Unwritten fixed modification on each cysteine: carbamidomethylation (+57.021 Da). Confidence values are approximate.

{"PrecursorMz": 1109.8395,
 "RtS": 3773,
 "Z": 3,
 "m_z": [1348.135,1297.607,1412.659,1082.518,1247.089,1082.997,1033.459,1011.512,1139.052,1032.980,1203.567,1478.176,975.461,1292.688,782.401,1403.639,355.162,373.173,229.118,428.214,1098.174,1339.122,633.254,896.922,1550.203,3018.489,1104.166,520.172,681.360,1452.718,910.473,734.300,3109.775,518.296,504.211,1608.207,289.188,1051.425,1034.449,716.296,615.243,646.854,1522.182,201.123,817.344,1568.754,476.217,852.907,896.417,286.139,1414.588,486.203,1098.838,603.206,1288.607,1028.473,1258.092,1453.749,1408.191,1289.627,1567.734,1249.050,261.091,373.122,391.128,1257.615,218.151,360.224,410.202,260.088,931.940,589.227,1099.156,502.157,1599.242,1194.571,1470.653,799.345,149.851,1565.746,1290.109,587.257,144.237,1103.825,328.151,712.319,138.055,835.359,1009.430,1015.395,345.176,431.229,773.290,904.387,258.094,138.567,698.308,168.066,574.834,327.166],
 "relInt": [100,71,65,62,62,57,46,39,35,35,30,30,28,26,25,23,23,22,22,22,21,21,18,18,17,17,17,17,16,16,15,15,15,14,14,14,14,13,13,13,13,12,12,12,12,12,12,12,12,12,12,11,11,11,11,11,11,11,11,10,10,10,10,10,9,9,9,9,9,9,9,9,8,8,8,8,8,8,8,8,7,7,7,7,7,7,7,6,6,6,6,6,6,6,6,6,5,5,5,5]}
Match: LDGSMETTSEIVDSASHDCPLATQTYGTAAAK, secure
Elemental formula: C137H219N37O55S2
Cleavages seen: 26 of 31
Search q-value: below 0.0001
From protein: WD repeat domain phosphoinositide-interacting protein 2 (Wipi2, Q80W47)
Position in protein: 357-388
Organism: Mus musculus
Order taken from the database: L1-D2, P20-A22, G27-T28, A31-K32
Assigned peaks:
1348.135	y26++
1297.607	y25++
1412.659	y27++
1082.518	y21++
1247.089	y24++
1011.512	y10
1139.052	y22++
1032.980	y20++
1203.567	y23++
1478.176	y28++
975.461	y19++
1292.688	y13
782.401	y8
1403.639	y27-H2O++
355.162	b4-H2O
373.173	b4
229.118	b2
1339.122	y26-H2O++
633.254	b6
896.922	y17++ isotope
1550.203	y30++
1104.166	p-NH3+++
681.360	y7
1452.718	y14
910.473	y9
734.300	b7
518.296	y6
504.211	b5
289.188	y3
1051.425	b10
716.296	b7-H2O
615.243	b6-H2O
646.854	y13++
201.123	a2
817.344	b8-H2O
476.217	a5
852.907	y16++
896.417	y17++
286.139	b3
486.203	b5-H2O
1288.607	y25-H2O++
1567.734	y15
261.091	internal-ME
373.122	internal-DCP
391.128	internal-DGSM
218.151	y2
360.224	y4
260.088	internal-DGS
931.940	y18++
1194.571	y23-H2O++
1103.825	p-H2O+++
835.359	b8
345.176	a4
904.387	b9-H2O

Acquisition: The sample material stems from Mus musculus. Conditions of this sample: material: primary myoblasts; genotype: floxed control (Tnf flox); time: 2 days differentiation; extract: cytoplasmic protein fraction. Digested with trypsin. For these measurements the instrument was Orbitrap Exploris 480 and fragmentation was done by HCD.